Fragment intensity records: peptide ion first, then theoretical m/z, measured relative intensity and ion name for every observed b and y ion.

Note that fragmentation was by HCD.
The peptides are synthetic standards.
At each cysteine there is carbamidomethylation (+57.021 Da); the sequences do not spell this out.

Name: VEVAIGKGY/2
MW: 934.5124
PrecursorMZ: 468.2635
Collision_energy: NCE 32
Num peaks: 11
182.081 40 y1
229.118 100 b2
239.103 2 y2
328.187 13 b3
367.198 20 y3
399.224 6 b4
424.219 53 y4
537.303 29 y5
608.340 31 y6
707.409 24 y7
836.451 7 y8

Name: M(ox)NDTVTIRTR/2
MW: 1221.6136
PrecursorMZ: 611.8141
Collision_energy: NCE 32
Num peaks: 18
175.119 16 y1
262.086 7 b2
276.167 7 y2
323.703 2 y5^2
373.238 3 y6^2
377.113 5 b3
423.761 100 y7^2
432.268 3 y3
478.160 3 b4
481.275 8 y8^2
538.296 12 y9^2
545.352 3 y4
646.399 10 y5
745.468 5 y6
846.516 6 y7
947.461 1 b8
961.543 6 y8
1075.585 1 y9

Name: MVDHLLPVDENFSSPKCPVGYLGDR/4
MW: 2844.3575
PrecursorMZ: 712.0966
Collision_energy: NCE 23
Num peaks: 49
175.119 5 y1
230.629 1 y4^2
312.161 10 y5^2
340.672 2 y6^2
347.167 25 y3
355.189 1 b6^2
403.715 12 b7^2
438.732 8 y8^2
453.249 2 b8^2
460.251 24 y4
483.202 1 b4
510.763 6 b9^2
518.748 2 y9^2
575.284 7 b10^2
582.795 2 y10^2
596.286 10 b5
623.315 13 y5
631.322 23 y11^2
632.306 19 b11^2
657.310 5 b17^3
674.838 19 y12^2
680.336 100 y6
689.661 1 b18^3
705.840 21 b12^2
709.370 58 b6
713.005 31 y19^3
718.354 71 y13^2
749.356 5 b13^2
779.405 4 y7
791.888 25 y14^2
792.872 12 b14^2
806.423 2 b7
841.398 1 b15^2
848.909 17 y15^2
872.423 1 y23^3
876.457 10 y8
905.491 14 b8
913.431 4 y16^2
970.944 17 y17^2
985.461 39 b17^2
1020.518 11 b9
1036.488 4 y9
1069.005 2 y19^2
1083.522 6 b19^2
1112.032 8 b20^2
1149.561 8 b10
1193.564 4 b21^2
1263.604 10 b11
1584.736 2 b14

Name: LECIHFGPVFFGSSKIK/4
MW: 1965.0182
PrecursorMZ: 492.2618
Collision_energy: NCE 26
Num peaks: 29
147.113 5 y1
243.134 22 b2
260.197 3 y2
281.682 7 y5^2
310.192 15 y6^2
327.157 3 b5^2
383.727 39 y7^2
403.165 3 b3
429.202 8 b7^2
457.261 19 y8^2
475.324 10 y4
477.729 14 b8^2
484.266 3 y13^3
521.961 5 y14^3
527.263 41 b9^2
555.321 7 y10^2
562.356 22 y5
575.304 71 y15^3
583.832 5 y11^2
600.797 25 b10^2
618.319 61 y16^3
619.377 100 y6
653.308 7 b5
657.366 10 y12^2
725.896 7 y13^2
766.446 47 y7
857.397 7 b7
913.514 14 y8
1053.519 22 b9